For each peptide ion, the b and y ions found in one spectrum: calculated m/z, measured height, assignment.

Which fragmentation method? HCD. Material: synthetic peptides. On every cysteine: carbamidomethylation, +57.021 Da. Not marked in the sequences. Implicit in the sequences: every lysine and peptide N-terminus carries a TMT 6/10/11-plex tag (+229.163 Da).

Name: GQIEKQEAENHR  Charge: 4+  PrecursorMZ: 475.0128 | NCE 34
156.593 (2) [y2^2],
175.119 (20) [y1],
213.614 (4) [y3^2],
278.135 (3) [y4^2],
287.192 (5) [b1],
312.178 (12) [y2],
313.654 (11) [y5^2],
378.175 (2) [y6^2],
415.250 (100) [b2],
426.221 (27) [y3],
507.821 (87) [b5^2],
528.334 (50) [b3],
555.263 (34) [y4],
571.850 (39) [b6^2],
620.833 (40) [y8^2],
626.300 (47) [y5],
636.372 (24) [b7^2],
657.377 (6) [b4],
671.890 (6) [b8^2],
685.355 (10) [y9^2],
736.411 (4) [b9^2],
741.897 (1) [y10^2],
755.343 (21) [y6],
793.433 (2) [b10^2],
883.402 (6) [y7]

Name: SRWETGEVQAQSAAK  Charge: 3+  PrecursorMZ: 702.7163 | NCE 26
376.276 (21) [y1],
394.716 (7) [b4^2],
447.313 (50) [y2],
518.350 (43) [y3],
538.272 (29) [b7^2],
587.806 (21) [b8^2],
605.382 (79) [y4],
651.836 (86) [b9^2],
687.354 (79) [b10^2],
733.441 (36) [y5],
751.383 (100) [b11^2],
794.899 (43) [b12^2],
804.478 (29) [y6],
830.418 (29) [b13^2],
865.937 (14) [b14^2],
932.536 (7) [y7],
1174.605 (7) [b8]

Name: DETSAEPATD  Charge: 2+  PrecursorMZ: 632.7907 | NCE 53
134.045 (20) [y1],
235.092 (36) [y2],
306.130 (3) [y3],
345.197 (100) [b1],
403.182 (2) [y4],
474.240 (94) [b2],
575.287 (67) [b3],
662.319 (100) [b4],
733.357 (31) [b5],
862.399 (12) [b6]

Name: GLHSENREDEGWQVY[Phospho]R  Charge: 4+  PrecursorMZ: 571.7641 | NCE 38
175.119 (34) [y1],
259.112 (5) [y3^2],
269.171 (13) [b3^2],
287.192 (7) [b1],
312.687 (5) [b4^2],
400.276 (53) [b2],
418.149 (45) [y2],
423.212 (23) [b9^3],
485.234 (11) [b11^3],
517.217 (75) [y3],
537.335 (9) [b3],
547.260 (8) [b12^3],
634.315 (33) [b9^2],
645.276 (16) [y4],
698.836 (34) [b10^2],
727.347 (100) [b11^2],
766.320 (10) [y11^2],
820.387 (25) [b12^2],
831.355 (10) [y5],
874.357 (16) [y13^2],
888.376 (6) [y6]

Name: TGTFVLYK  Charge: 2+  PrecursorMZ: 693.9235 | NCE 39
331.218 (45) [b1],
376.276 (100) [y1],
388.239 (29) [b2],
489.287 (55) [b3],
539.339 (88) [y2],
636.355 (84) [b4],
652.423 (71) [y3],
735.424 (85) [b5],
751.492 (27) [y4],
848.508 (47) [b6],
898.560 (13) [y5],
999.608 (4) [y6],
1011.571 (13) [b7],
1056.629 (12) [y7]

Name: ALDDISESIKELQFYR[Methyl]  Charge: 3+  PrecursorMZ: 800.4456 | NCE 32
189.135 (69) [y1],
301.207 (29) [b1],
352.198 (7) [y2],
414.291 (16) [b2],
499.266 (9) [y3],
529.318 (54) [b3],
613.858 (14) [y7^2],
627.325 (10) [y4],
644.345 (75) [b4],
670.400 (9) [y8^2],
713.916 (66) [y9^2],
740.409 (26) [y5],
757.429 (20) [b5],
765.943 (40) [b10^2],
778.438 (15) [y10^2],
821.954 (21) [y11^2],
830.464 (57) [b11^2],
844.461 (8) [b6],
869.452 (14) [y6],
878.496 (100) [y12^2],
887.006 (31) [b12^2],
936.009 (58) [y13^2],
951.035 (48) [b13^2],
973.504 (16) [b7],
993.523 (20) [y14^2],
1024.569 (33) [b14^2],
1050.065 (26) [y15^2],
1060.536 (9) [b8],
1106.101 (30) [b15^2]